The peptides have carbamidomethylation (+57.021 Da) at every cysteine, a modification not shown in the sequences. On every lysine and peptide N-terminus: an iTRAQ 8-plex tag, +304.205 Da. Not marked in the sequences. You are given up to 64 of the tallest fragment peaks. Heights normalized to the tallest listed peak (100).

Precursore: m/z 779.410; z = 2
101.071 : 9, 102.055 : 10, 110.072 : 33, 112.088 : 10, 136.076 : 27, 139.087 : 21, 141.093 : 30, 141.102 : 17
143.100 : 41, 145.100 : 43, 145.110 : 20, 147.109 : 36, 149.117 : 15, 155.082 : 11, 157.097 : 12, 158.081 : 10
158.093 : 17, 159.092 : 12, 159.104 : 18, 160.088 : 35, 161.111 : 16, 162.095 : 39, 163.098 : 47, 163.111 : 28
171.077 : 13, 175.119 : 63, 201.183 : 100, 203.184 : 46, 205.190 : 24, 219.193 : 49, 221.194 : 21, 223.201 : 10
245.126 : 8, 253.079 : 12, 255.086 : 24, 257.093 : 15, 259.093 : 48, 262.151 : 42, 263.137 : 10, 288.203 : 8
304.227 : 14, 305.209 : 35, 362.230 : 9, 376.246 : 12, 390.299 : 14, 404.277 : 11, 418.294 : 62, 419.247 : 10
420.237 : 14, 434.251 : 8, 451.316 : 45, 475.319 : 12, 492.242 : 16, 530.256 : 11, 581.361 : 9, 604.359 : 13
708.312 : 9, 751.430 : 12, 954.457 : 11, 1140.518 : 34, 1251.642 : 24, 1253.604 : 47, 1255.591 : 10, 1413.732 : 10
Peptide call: LGEFVSETESR (very strong)
Modified residues: only the fixed ones
Chemical formula: C60[13C]7H108N17[15N]O24
Protein: Fibrinogen alpha chain (FGA, P02671)
Species: Homo sapiens
Cleavage: one end was not made by the enzyme
Order taken from the database: S6-E7, T8-E9
Peaks accounted for: 175.119: y1; 262.151: y2; 492.242: y4; 708.312: y6; 954.457: y8; 1140.518: y10; 418.294: b1; 475.319: b2; 604.359: b3; 751.430: b4; 158.093: y1-NH3; 245.126: y2-NH3; 390.299: a1; 102.055: imm. E; 112.088: imm. R-NH3

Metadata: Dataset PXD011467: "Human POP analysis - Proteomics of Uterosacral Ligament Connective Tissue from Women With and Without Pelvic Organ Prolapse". The sample derives from Homo sapiens. Sample conditions: material: uterosacral ligament connective tissue. The proteins had been digested by trypsin. The mass spectrometer used for acquisition was Q Exactive.